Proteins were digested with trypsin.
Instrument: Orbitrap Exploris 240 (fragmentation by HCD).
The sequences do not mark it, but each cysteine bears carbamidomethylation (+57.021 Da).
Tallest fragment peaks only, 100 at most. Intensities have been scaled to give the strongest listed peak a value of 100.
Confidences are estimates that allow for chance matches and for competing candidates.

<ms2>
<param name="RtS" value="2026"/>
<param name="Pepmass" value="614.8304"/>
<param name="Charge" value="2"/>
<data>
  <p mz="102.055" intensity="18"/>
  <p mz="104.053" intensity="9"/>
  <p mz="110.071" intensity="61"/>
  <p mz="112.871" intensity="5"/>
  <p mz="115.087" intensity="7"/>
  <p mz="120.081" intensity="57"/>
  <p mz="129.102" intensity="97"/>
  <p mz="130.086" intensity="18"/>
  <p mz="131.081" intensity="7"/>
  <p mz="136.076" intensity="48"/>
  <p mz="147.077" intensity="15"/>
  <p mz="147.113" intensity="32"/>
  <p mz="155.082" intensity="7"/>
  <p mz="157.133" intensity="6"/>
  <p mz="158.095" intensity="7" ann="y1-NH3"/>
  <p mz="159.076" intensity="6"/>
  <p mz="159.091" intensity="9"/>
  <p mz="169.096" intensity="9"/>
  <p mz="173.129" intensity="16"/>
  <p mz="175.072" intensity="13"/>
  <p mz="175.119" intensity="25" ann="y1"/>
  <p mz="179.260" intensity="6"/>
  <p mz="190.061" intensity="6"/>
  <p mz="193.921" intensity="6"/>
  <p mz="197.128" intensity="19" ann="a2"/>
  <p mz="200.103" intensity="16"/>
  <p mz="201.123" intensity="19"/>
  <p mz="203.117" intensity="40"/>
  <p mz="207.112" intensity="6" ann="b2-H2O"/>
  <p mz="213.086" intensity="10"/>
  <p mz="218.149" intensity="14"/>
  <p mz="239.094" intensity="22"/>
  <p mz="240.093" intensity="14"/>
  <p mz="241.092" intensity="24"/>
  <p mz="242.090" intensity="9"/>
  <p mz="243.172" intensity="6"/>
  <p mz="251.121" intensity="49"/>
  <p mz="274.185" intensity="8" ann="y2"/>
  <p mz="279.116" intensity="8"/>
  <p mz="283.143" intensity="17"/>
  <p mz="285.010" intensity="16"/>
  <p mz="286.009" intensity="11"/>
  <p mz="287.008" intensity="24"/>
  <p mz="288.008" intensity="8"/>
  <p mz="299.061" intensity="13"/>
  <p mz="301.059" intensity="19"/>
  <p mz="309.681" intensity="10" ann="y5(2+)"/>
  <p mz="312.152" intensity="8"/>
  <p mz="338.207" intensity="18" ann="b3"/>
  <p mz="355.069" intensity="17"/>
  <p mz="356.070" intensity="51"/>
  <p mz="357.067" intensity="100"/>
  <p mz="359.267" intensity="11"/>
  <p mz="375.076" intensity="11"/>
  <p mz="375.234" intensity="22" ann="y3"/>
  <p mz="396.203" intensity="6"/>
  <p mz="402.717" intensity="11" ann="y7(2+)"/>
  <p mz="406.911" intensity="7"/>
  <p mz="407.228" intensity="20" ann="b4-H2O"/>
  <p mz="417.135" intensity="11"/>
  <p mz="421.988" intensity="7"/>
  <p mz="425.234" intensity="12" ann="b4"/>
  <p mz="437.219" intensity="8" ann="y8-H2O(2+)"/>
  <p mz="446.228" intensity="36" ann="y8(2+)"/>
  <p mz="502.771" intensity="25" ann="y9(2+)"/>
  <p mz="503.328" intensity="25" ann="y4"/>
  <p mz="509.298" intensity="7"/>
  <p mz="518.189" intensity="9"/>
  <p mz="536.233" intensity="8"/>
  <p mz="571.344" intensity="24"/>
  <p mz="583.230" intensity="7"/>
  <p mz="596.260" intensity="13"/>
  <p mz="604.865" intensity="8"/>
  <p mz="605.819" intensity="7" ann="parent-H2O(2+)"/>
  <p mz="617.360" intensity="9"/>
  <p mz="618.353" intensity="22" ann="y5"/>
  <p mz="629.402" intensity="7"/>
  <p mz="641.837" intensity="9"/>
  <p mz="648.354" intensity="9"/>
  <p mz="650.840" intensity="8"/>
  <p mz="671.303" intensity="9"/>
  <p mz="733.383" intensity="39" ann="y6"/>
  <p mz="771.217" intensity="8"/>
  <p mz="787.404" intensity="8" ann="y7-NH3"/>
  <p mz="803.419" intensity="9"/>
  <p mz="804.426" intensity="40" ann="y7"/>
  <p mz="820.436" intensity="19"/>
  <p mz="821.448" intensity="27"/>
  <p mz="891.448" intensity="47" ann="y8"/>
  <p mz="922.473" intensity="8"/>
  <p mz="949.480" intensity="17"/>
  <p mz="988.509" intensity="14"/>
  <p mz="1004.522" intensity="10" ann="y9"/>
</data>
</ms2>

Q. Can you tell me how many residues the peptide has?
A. 11 residues in total.

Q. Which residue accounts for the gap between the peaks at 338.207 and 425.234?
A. A difference of 87.027 is observed; it matches serine (S), residue mass 87.032.

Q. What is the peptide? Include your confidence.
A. (pyro)-QILSADDKTVR
P(correct): 0.99

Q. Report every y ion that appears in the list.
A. y1, y2, y3, y4, y5, y6, y7, y8 and y9.

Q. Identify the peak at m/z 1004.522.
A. m/z 1004.522, ion y9, the last 9 residues (LSADDKTVR), charge 1+.